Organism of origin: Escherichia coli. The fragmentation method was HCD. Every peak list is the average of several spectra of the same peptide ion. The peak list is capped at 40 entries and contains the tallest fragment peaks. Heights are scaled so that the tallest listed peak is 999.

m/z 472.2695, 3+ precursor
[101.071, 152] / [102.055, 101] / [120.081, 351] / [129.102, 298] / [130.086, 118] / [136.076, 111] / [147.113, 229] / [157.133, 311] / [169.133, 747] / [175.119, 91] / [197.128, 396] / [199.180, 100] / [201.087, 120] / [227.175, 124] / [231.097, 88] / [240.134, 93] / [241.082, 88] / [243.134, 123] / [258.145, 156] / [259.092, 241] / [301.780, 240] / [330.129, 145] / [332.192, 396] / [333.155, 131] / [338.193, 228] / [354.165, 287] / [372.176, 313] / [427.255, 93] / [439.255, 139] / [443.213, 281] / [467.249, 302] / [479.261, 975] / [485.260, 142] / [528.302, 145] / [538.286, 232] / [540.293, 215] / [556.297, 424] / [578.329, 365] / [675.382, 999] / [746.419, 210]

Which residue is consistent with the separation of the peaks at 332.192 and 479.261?
With a residue mass of 147.068, phenylalanine (F) matches the gap of 147.069.

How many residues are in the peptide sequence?
13 amino acid residues.

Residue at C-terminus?
K, lysine.

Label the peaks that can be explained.
y1 +K 147.113; y3 +GQ 332.192; y4 +F 479.261; y4^2 240.134; y5 +V 578.329; y6 +P 675.382; y6^2 338.193; y7 +A 746.419; b2 +EE 259.092; b3 +L 372.176; b4 +L 485.260; b5 +A 556.297; y1-H2O 129.102; y1-NH3 130.086; y2-NH3 258.145; b2-H2O 241.082; b3-H2O 354.165; b4-H2O 467.249; b5-H2O 538.286; a1 102.055; a2 231.097; a5 528.302; PV-CO internal 169.133; PV internal 197.128; LL-CO internal 199.180; LL internal 227.175; EL internal 243.134; FGQ internal 333.155; ELLA internal 427.255; immonium Q 101.071; immonium F 120.081

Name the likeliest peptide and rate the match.
EELLAIAPVFGQK [99%]

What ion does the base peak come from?
Ion y6 is the peak at m/z 675.382: the last 6 residues (PVFGQK), charge 1+.

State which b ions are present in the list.
b2, b3, b4 and b5.